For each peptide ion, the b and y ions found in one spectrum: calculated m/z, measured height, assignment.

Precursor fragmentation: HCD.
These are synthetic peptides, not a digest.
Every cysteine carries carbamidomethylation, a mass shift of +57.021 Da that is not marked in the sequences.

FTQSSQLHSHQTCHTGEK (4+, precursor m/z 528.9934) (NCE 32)
147.113	32 [y1]
249.123	43 [b2]
333.177	23 [y3]
434.225	30 [y4]
508.743	18 [b9++]
571.283	18 [y5]
579.597	34 [y15+++]
592.759	38 [y10++]
622.283	18 [y16+++]
655.966	16 [y17+++]
661.289	55 [y11++]
717.831	32 [y12++]
731.314	20 [y6]
781.860	14 [y13++]
825.376	43 [y14++]
832.362	32 [y7]
868.892	100 [y15++]
960.420	20 [y8]
1097.479	16 [y9]
1184.511	16 [y10]

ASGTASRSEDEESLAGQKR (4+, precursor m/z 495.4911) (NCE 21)
159.076	13 [b2]
317.146	1 [b4]
531.261	5 [y14+++]
554.940	13 [y15+++]
559.331	1 [y5]
588.622	9 [y16+++]
607.629	100 [y17+++]
631.316	4 [b7]
636.640	39 [y18+++]

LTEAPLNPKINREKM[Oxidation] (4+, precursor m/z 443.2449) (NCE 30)
166.053	7 [y1]
215.139	21 [b2]
294.148	3 [y2]
344.527	3 [y8+++]
382.541	1 [y9+++]
403.713	1 [y6++]
415.219	2 [b4]
420.236	2 [y10+++]
452.587	100 [y11+++]
467.761	7 [y7++]
476.266	17 [y12+++]
512.271	1 [b5]
516.287	56 [y8++]
573.308	41 [y9++]
579.292	1 [y4]
629.850	26 [y10++]
678.377	91 [y11++]
693.335	7 [y5]
713.895	58 [y12++]
778.417	6 [y13++]
806.419	9 [y6]
934.514	2 [y7]
1031.567	13 [y8]
1145.609	2 [y9]

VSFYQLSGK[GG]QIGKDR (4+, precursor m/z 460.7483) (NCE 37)
159.092	2 [y4+++]
175.119	51 [y1]
187.108	12 [b2]
290.146	17 [y2]
334.176	8 [b3]
418.241	8 [y3]
475.262	100 [y4]
479.775	21 [y7++]
497.239	4 [b4]
508.286	24 [y8++]
551.802	55 [y9++]
588.346	57 [y5]
608.344	27 [y10++]
672.373	6 [y11++]
716.405	52 [y6]
753.905	5 [y12++]
958.543	5 [y7]
1015.564	19 [y8]
1102.596	30 [y9]
1215.680	11 [y10]

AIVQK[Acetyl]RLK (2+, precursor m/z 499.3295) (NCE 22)
147.113	22 [y1]
185.128	41 [b2]
284.197	16 [b3]
357.735	5 [y5++]
407.269	100 [y6++]
463.811	17 [y7++]
582.361	5 [b5]
586.404	9 [y4]
714.462	38 [y5]
813.531	50 [y6]
851.546	6 [b7]

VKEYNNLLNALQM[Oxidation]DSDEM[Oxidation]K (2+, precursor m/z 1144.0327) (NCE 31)
147.113	9 [y1]
228.171	60 [b2]
294.148	91 [y2]
357.213	56 [b3]
423.191	61 [y3]
520.277	22 [b4]
538.218	36 [y4]
625.250	100 [y5]
634.320	40 [b5]
740.277	54 [y6]
748.362	40 [b6]
861.446	87 [b7]
887.312	67 [y7]
974.531	80 [b8]
1015.371	46 [y8]
1088.573	57 [b9]
1128.455	61 [y9]
1159.611	37 [b10]
1199.492	49 [y10]
1272.695	50 [b11]
1313.535	61 [y11]
1400.753	24 [b12]

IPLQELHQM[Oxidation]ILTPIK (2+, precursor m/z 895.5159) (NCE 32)
147.113	22 [y1]
211.144	37 [b2]
260.197	8 [y2]
324.228	6 [b3]
357.250	100 [y3]
452.287	9 [b4]
458.297	29 [y4]
480.269	5 [b8++]
548.813	2 [y9++]
553.787	23 [b9++]
571.381	8 [y5]
581.329	22 [b5]
610.329	13 [b10++]
666.871	3 [b11++]
684.465	4 [y6]
694.413	9 [b6]
717.395	1 [b12++]
733.905	6 [y12++]
765.921	2 [b13++]
790.447	4 [y13++]
831.472	14 [b7]
838.974	25 [y14++]
959.559	15 [y8]
1096.618	12 [y9]
1106.566	9 [b9]
1209.702	4 [y10]
1219.650	10 [b10]
1332.734	6 [b11]
1338.745	5 [y11]
1433.782	6 [b12]
1466.804	2 [y12]
1579.888	3 [y13]

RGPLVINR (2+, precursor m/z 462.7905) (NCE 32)
175.119	100 [y1]
214.130	7 [b2]
289.162	6 [y2]
356.229	7 [y6++]
402.246	12 [y3]
424.267	21 [b4]
501.314	15 [y4]
523.335	60 [b5]
614.398	9 [y5]
636.419	26 [b6]
711.451	33 [y6]
750.462	33 [b7]
768.473	75 [y7]

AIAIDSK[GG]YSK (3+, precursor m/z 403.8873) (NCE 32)
147.113	11 [y1]
185.128	51 [b2]
234.145	15 [y2]
256.166	7 [b3]
363.693	1 [y5++]
397.208	33 [y3]
477.748	2 [y7++]
639.346	12 [y4]
726.378	32 [y5]
841.405	100 [y6]
954.489	6 [y7]
1025.526	3 [y8]

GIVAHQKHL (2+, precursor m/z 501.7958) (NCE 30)
171.113	44 [b2]
269.161	68 [y2]
270.181	52 [b3]
331.690	23 [y5++]
341.218	14 [b4]
367.209	43 [y6++]
416.743	100 [y7++]
436.248	33 [b8++]
478.277	18 [b5]
525.314	19 [y4]
606.336	22 [b6]
662.373	38 [y5]
733.410	58 [y6]
734.431	52 [b7]
832.479	43 [y7]

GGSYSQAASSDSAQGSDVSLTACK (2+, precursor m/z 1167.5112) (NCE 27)
307.143	32 [y2]
378.181	46 [y3]
452.178	14 [b5]
479.228	53 [y4]
592.312	14 [y5]
651.273	23 [b7]
679.344	56 [y6]
722.310	22 [b8]
778.413	20 [y7]
809.342	10 [b9]
893.440	10 [y8]
941.926	12 [y19++]
980.472	14 [y9]
985.442	12 [y20++]
1011.401	13 [b11]
1037.493	69 [y10]
1165.552	26 [y11]
1169.471	9 [b13]
1236.589	17 [y12]
1297.529	12 [b14]
1323.621	44 [y13]
1438.648	32 [y14]
1525.680	67 [y15]
1612.712	100 [y16]
1655.678	15 [b18]
1683.749	82 [y17]
1754.786	46 [y18]